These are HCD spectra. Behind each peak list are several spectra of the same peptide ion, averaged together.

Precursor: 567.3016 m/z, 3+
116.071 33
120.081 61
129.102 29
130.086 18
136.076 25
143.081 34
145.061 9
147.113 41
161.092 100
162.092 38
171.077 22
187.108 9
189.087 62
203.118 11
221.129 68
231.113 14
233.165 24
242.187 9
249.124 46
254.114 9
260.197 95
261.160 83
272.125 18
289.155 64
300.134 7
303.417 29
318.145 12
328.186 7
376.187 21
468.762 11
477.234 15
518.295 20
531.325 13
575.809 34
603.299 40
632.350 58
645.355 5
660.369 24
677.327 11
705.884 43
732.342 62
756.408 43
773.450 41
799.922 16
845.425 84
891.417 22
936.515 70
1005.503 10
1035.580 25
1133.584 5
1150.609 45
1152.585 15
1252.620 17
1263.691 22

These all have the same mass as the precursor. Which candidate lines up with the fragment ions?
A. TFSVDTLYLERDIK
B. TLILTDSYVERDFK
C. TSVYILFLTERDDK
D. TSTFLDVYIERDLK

Candidate D.

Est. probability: 99%
Fragment annotation:
120.08 → F immonium
129.10 → y1-H2O
130.09 → y1-NH3
136.08 → Y immonium
147.11 → y1
161.09 → a2
171.08 → b2-H2O
189.09 → b2
221.13 → int. TF-CO
231.11 → int. TF-H2O
233.17 → int. FL-CO
242.19 → y2-H2O
249.12 → int. TF
260.20 → y2
261.16 → int. FL
272.13 → b3-H2O
328.19 → int. LDV
376.19 → int. FLD
468.76 → y7++
477.23 → int. TFLD
518.30 → y8++
531.33 → y4
575.81 → y9++
632.35 → y10++
660.37 → y5
705.88 → y11++
756.41 → y12++
773.45 → y6
799.92 → y13++
936.52 → y7
1035.58 → y8
1133.58 → y9-NH3
1150.61 → y9
1263.69 → y10